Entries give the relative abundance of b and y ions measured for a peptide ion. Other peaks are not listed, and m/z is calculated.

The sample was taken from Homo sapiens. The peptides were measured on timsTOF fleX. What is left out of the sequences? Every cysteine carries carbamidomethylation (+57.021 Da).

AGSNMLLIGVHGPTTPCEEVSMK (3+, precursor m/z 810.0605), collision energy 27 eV
```text
330.141;32 <b4>
365.185;30 <y3>
461.181;78 <b5>
464.254;72 <y4>
490.215;73 <y8^2>
547.295;31 <b11^2>
574.265;27 <b6>
593.296;38 <y5>
668.300;32 <y12^2>
674.856;48 <b14^2>
687.349;40 <b7>
725.380;36 <b15^2>
736.829;25 <y13^2>
786.363;61 <y14^2>
800.433;37 <b8>
814.874;84 <y15^2>
857.455;31 <b9>
871.416;70 <y16^2>
882.370;38 <y7>
927.958;67 <y17^2>
956.523;22 <b10>
979.422;33 <y8>
984.500;100 <y18^2>
1032.498;34 <b20^2>
1050.020;51 <y19^2>
1080.470;29 <y9>
1093.582;30 <b11>
1107.042;65 <y20^2>
1150.558;57 <y21^2>
1247.656;28 <b13>
1278.570;15 <y11>
1335.592;36 <y12>
```

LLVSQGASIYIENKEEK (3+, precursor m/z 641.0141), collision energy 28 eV
```text
227.175;33 <b2>
647.336;22 <y5>
690.854;45 <y12^2>
754.883;31 <y13^2>
776.378;25 <y6>
798.399;35 <y14^2>
847.933;100 <y15^2>
889.463;25 <y7>
904.475;18 <y16^2>
1052.526;24 <y8>
1252.642;8 <y10>
```

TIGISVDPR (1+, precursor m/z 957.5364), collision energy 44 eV
```text
272.172;100 <y2>
385.245;79 <b4>
486.267;8 <y4>
571.345;20 <b6>
686.372;70 <b7>
```

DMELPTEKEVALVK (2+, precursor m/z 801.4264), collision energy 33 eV
```text
376.117;81 <b3>
489.201;100 <b4>
529.371;9 <y5>
658.413;62 <y6>
944.439;90 <b8>
1016.599;10 <y9>
1113.651;79 <y10>
1226.735;63 <y11>
1356.672;43 <b12>
```

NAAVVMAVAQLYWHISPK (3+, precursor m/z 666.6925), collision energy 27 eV
```text
331.198;100 <y3>
356.193;77 <b4>
444.282;22 <y4>
581.341;9 <y5>
586.317;56 <y9^2>
657.339;54 <b7>
671.369;47 <y11^2>
706.888;61 <y12^2>
767.420;70 <y6>
772.408;47 <y13^2>
821.942;77 <y14^2>
871.477;68 <y15^2>
906.995;77 <y16^2>
930.483;36 <y7>
1171.626;46 <y9>
1242.663;50 <y10>
1341.731;54 <y11>
```

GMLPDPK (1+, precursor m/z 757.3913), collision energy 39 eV
```text
244.166;59 <y2>
302.153;34 <b3>
359.193;53 <y3>
456.245;100 <y4>
514.233;25 <b5>
569.329;31 <y5>
```

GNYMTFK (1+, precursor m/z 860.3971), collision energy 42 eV
```text
294.181;100 <y2>
335.135;99 <b3>
395.229;94 <y3>
567.223;28 <b5>
689.333;57 <y5>
714.292;36 <b6>
803.376;10 <y6>
```

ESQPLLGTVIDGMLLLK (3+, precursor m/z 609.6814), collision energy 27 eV
```text
442.193;89 <b4>
451.773;92 <y8^2>
555.277;58 <b5>
580.341;74 <y11^2>
617.405;100 <y5>
668.361;47 <b6>
674.427;42 <y6>
725.383;37 <b7>
741.952;63 <y14^2>
789.454;71 <y7>
826.430;54 <b8>
902.538;59 <y8>
925.499;39 <b9>
1001.606;37 <y9>
1159.676;37 <y11>
1210.631;57 <b12>
1272.760;46 <y12>
```

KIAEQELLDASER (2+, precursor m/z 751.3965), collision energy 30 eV
```text
242.186;37 <b2>
313.223;43 <b3>
391.194;42 <y3>
442.266;25 <b4>
462.231;100 <y4>
570.325;27 <b5>
577.258;37 <y5>
690.342;66 <y6>
803.426;51 <y7>
812.451;63 <b7>
925.535;41 <b8>
932.468;42 <y8>
1040.562;46 <b9>
1060.527;44 <y9>
1189.570;18 <y10>
1260.607;32 <y11>
1373.691;26 <y12>
```

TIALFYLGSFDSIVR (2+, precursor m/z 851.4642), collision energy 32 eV
```text
274.187;36 <y2>
286.176;81 <b3>
387.271;8 <y3>
399.260;50 <b4>
474.303;69 <y4>
546.329;61 <b5>
589.330;61 <y5>
709.392;85 <b6>
736.399;64 <y6>
822.476;65 <b7>
823.431;39 <y7>
879.497;16 <b8>
880.452;100 <y8>
966.529;40 <b9>
993.536;48 <y9>
1156.600;40 <y10>
1303.668;31 <y11>
1416.752;38 <y12>
```

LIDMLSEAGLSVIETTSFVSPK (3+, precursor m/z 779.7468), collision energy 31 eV
```text
331.198;5 <y3>
342.202;46 <b3>
430.266;39 <y4>
473.243;32 <b4>
554.798;64 <y10^2>
577.334;100 <y5>
586.327;32 <b5>
604.332;39 <y11^2>
647.848;31 <y12^2>
664.366;68 <y6>
673.359;34 <b6>
732.901;51 <y14^2>
765.414;59 <y7>
802.401;35 <b7>
866.462;27 <y8>
873.439;12 <b8>
876.457;15 <y17^2>
930.460;38 <b9>
932.999;41 <y18^2>
995.504;36 <y9>
998.519;37 <y19^2>
1043.544;19 <b10>
1108.589;19 <y10>
1112.574;42 <y21^2>
1130.576;24 <b11>
1207.657;21 <y11>
1229.645;19 <b12>
1294.689;26 <y12>
```